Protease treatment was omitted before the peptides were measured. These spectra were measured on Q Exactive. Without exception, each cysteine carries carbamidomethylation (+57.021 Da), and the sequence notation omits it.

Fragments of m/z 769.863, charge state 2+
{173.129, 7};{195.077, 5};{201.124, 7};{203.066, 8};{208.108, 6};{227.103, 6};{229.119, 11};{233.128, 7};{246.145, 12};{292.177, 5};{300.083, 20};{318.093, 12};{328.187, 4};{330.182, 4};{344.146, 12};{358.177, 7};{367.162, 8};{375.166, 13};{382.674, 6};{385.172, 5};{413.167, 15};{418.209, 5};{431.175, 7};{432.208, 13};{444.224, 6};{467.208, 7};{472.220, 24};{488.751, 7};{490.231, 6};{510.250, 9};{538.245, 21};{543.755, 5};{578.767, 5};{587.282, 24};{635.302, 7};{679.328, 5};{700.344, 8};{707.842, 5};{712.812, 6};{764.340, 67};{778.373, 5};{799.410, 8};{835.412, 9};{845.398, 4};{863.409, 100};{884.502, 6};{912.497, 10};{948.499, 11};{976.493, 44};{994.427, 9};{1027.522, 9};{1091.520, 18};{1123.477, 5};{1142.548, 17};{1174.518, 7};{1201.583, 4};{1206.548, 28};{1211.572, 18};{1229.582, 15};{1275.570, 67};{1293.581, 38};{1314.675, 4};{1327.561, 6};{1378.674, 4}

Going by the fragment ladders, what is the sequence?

The precursor m/z of 769.863 at charge 2+ translates to a neutral mass of 1537.711 Da.

b series (read from the N-terminus; start 1.007, a proton):
b(n) 467.208: +466.201 = an unread stretch
b(n) 538.245: +71.037 = A
b(n) 635.302: +97.057 = P
b(n) 764.340: +129.038 = E
b(n) 863.409: +99.069 = V
b(n) 976.493: +113.084 = L/I
b(n) 1091.520: +115.027 = D
b(n) 1206.548: +115.028 = D
b(n) 1293.581: +87.033 = S
The gap from the last b ion to the whole peptide (MH+, less water) is 227.13, which corresponds to a gap that fits A + R, or L/I + N, or Q + V (order open)

What the steps support is (466.201 Da)APEVLDDS(227.13 Da); they leave the rest open. L = Leu or Ile.

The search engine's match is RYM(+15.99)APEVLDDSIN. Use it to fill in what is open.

Gap 466.201 -> RYM(+15.99) (466.200)
Gap 227.13 -> IN (227.127)
Total: 1537.708 Da calculated, 1537.711 Da from the precursor.

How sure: almost certain, 99%
Assignments: 863.409 = b7; 764.340 = b6; 1275.570 = b11-18; 976.493 = b8; 1293.581 = b11; 1206.548 = b10; 538.245 = b4; 300.083 = DDS-18 internal; 1091.520 = b9; 1142.548 = b10-64; 1229.582 = b11-64; 432.208 = b7^2; 344.146 = LDD internal; 318.093 = DDS internal; 246.145 = y2; 229.119 = y2-17; 948.499 = a8; 912.497 = b8-64; 510.250 = a4; 1027.522 = b9-64; 835.412 = a7; 700.344 = b6-64; 799.410 = b7-64; 203.066 = DS internal; 173.129 = SI-28 internal; 488.751 = b8^2; 467.208 = b3; 201.124 = SI internal; 431.175 = y4-17; 635.302 = b5; 227.103 = PE internal; 382.674 = b6^2; 292.177 = a2; 328.187 = VLD internal; 845.398 = b7-18